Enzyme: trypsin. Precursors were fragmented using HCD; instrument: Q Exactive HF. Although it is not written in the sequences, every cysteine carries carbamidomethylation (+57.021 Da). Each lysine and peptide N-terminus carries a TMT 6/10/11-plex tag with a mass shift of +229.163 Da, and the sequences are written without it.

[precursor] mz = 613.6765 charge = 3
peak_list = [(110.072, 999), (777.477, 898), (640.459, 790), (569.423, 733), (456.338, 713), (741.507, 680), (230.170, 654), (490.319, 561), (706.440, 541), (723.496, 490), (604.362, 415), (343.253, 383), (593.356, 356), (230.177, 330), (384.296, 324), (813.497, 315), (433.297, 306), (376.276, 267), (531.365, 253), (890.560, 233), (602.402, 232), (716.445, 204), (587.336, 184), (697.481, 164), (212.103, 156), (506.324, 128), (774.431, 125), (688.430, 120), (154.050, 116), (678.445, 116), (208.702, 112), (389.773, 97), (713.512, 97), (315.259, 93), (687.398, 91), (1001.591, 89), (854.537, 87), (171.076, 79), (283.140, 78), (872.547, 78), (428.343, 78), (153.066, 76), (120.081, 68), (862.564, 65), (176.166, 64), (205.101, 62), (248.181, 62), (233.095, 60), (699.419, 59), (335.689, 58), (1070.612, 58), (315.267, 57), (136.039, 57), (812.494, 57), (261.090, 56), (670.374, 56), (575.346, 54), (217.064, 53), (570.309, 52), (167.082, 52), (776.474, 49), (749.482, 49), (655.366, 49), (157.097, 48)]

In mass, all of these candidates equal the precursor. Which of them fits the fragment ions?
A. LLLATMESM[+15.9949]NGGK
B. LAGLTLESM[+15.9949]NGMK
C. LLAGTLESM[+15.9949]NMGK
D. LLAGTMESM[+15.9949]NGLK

Option: A; peptide: LLLATMESM[+15.9949]NGGK. Matched b and y ions stand at 11 for A, 2 for B, 4 for C and 3 for D.

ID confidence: 99%
Annotated peaks:
* 376.276 = y1
* 433.297 = y2
* 490.319 = y3
* 604.362 = y4
* 343.253 = b1
* 456.338 = b2
* 569.423 = b3
* 640.459 = b4
* 741.507 = b5
* 872.547 = b6
* 1001.591 = b7
* 587.336 = y4-17
* 687.398 = y5-64
* 774.431 = y6-64
* 723.496 = b5-18
* 854.537 = b6-18
* 1070.612 = b8-18
* 315.259 = a1
* 428.343 = a2
* 713.512 = a5
* 205.101 = int(TM-28)
* 233.095 = int(TM)
* 261.090 = int(ME)
* 230.170 = cleaved tag